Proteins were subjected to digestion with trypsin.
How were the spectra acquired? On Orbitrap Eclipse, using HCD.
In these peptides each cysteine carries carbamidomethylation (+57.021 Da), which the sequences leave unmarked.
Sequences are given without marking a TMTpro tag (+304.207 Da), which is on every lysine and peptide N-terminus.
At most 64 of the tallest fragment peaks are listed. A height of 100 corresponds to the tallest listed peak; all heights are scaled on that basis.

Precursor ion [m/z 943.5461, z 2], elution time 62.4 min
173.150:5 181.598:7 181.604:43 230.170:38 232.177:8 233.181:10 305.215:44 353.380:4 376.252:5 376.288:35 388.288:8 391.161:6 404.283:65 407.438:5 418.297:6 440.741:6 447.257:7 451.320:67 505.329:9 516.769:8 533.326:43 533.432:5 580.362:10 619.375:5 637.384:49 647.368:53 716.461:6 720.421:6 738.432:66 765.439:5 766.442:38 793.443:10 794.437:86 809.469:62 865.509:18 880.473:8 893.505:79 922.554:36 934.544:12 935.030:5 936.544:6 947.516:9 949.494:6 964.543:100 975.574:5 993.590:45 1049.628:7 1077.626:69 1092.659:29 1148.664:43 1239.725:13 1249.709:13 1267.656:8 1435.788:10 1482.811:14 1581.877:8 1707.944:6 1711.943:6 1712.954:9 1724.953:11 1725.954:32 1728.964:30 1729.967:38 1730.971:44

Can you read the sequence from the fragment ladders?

The neutral mass calculated from the precursor m/z 943.5461 and charge 2+ is 1885.078 Da.

y series, read from the C-terminus, beginning at water plus a proton (19.018):
y1 451.320: +432.302 = K(+304.21)
y2 580.362: +129.042 = E
y3 637.384: +57.022 = G
y4 738.432: +101.048 = T
y5 809.469: +71.037 = A
y6 922.554: +113.085 = L/I
y7 993.590: +71.036 = A
y8 1092.659: +99.069 = V
y9 1239.725: +147.066 = F
y11 1482.811: +243.086 = perhaps D + Q, or E + N, or G + W (order unknown)
Whole peptide (MH+) minus the last y ion: 403.27 = V with the terminal +304.21

For the b series, read from the N-terminus and start from a proton (1.007):
b1 404.283: +403.276 = V with the terminal +304.21
b2 533.326: +129.043 = E
b3 647.368: +114.042 = N
b4 794.437: +147.069 = F
b5 893.505: +99.068 = V
b6 964.543: +71.038 = A
b7 1077.626: +113.083 = L/I
b8 1148.664: +71.038 = A
b9 1249.709: +101.045 = T
b ion 1435.788: +186.079 = perhaps W, or A + D, or E + G (order unknown)
The whole peptide (MH+ - H2O) lies 432.29 above the last b ion, matching K(+304.21)

Assigned peptide VENFVALATGEK, theoretical mass 1885.081 Da. The ladders do not distinguish L from I.

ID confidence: 0.99
Peak identities: y1 +K (451.320), y2 +E (580.362), y3 +G (637.384), y4 +T (738.432), y5 +A (809.469), y6 +L (922.554), y7 +A (993.590), y8 +V (1092.659), y9 +F (1239.725), y11 +EN (1482.811), b1 +V (404.283), b2 +E (533.326), b3 +N (647.368), b4 +F (794.437), b5 +V (893.505), b6 +A (964.543), b7 +L (1077.626), b8 +A (1148.664), b9 +T (1249.709), b11 +GE (1435.788), y4-18 (720.421), y7-18 (975.574), b6-17 (947.516), a1 (376.288), a2 (505.329), a3 (619.375), a4 (766.442), a5 (865.509), a6 (936.544), a7 (1049.628), precursor-18^2 (934.544), precursor-17^2 (935.030), ENF internal (391.161), intact tag (305.215)